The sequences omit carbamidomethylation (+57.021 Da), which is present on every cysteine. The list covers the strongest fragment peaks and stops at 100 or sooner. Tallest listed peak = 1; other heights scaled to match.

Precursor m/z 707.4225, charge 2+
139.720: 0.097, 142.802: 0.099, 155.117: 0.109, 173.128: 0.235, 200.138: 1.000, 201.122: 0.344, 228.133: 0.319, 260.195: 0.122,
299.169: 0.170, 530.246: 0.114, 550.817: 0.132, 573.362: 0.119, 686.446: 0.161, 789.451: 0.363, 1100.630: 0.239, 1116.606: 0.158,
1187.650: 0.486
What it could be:
1) SILPTIPTSLMLK (high)
Mods: none
Formula: C65H116N14O18S
Error: -0.6 ppm
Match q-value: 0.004
Source protein: Serine/threonine-protein phosphatase 2A regulatory subunit rsa-1 (rsa-1, O02217)
Observed mass: 1412.830 Da
Identified fragments:
260.20 y2
789.45 y7
1100.63 y10
550.82 y10^2
201.12 b2
173.13 a2

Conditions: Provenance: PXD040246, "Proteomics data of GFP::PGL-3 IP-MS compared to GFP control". Sample source (organism): Caenorhabditis elegans. The protease here was trypsin. Run on Orbitrap Exploris 480, fragmented with HCD.